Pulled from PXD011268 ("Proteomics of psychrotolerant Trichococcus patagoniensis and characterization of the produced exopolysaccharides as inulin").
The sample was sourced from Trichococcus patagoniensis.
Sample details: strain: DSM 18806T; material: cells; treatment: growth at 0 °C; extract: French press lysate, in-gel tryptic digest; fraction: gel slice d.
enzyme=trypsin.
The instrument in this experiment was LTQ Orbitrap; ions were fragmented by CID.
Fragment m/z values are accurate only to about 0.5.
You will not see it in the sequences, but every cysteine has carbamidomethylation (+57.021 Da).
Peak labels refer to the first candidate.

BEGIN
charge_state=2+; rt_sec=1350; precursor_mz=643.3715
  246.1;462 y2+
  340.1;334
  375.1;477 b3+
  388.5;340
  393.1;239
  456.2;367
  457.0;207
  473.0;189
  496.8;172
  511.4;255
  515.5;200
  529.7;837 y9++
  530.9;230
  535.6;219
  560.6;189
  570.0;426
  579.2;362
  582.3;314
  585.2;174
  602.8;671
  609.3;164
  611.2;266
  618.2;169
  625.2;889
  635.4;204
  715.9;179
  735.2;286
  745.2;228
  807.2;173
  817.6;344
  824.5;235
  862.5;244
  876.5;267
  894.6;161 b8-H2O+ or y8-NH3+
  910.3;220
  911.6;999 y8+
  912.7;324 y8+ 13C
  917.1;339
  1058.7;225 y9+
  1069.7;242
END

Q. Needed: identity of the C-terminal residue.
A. Arginine, i.e. R.

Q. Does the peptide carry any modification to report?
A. Yes, it is modified: oxidation on M3.

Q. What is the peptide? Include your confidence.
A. NIM(+15.99)PVLEVKAR [secure]

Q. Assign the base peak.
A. Ion y8+ is the peak at m/z 911.6: the last 8 residues (PVLEVKAR), charge 1+.